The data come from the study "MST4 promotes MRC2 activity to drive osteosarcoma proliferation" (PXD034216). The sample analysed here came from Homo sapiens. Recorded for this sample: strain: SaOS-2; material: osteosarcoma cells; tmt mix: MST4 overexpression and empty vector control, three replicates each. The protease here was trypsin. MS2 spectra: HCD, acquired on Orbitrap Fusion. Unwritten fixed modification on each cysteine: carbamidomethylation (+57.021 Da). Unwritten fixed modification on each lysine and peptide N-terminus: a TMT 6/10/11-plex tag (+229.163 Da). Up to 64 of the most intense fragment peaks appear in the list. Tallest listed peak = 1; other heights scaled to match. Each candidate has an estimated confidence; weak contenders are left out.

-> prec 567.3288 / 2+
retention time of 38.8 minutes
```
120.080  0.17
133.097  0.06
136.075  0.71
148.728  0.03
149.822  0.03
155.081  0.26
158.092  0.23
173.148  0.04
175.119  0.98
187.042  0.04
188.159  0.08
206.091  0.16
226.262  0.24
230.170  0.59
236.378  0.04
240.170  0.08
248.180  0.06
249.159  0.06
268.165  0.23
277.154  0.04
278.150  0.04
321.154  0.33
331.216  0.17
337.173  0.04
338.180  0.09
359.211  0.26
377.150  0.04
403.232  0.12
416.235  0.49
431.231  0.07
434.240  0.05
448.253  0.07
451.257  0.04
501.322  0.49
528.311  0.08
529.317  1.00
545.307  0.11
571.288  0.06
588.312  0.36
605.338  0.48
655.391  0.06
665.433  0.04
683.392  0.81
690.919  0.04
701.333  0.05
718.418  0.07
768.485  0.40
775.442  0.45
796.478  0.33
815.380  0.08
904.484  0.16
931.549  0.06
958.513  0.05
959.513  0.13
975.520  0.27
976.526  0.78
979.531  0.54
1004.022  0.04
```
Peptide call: EGIPGLYR
How sure: 0.99
Modified residues: only the fixed ones
Formula: C49[13C]4H85N12[15N]O14
Calculated mass: 1132.6443 Da
Precursor error: -1.1 ppm
Share of listed intensity explained: 66%
Backbone bonds with an ion: 6 of 7
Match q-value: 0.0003
Organism: Homo sapiens
Order not shown by the fragments: P4-G5
Annotation:
* 175.119 = y1
* 338.180 = y2
* 605.338 = y5
* 718.418 = y6
* 775.442 = y7
* 359.211 = b1
* 416.235 = b2
* 529.317 = b3
* 683.392 = b5
* 796.478 = b6
* 158.092 = y1-NH3
* 321.154 = y2-NH3
* 434.240 = y3-NH3
* 588.312 = y5-NH3
* 331.216 = a1
* 501.322 = a3
* 655.391 = a5
* 155.081 = internal PG
* 249.159 = internal LY-CO
* 268.165 = internal GIP
* 277.154 = internal LY
* 136.075 = immonium Y
* 230.170 = tag ion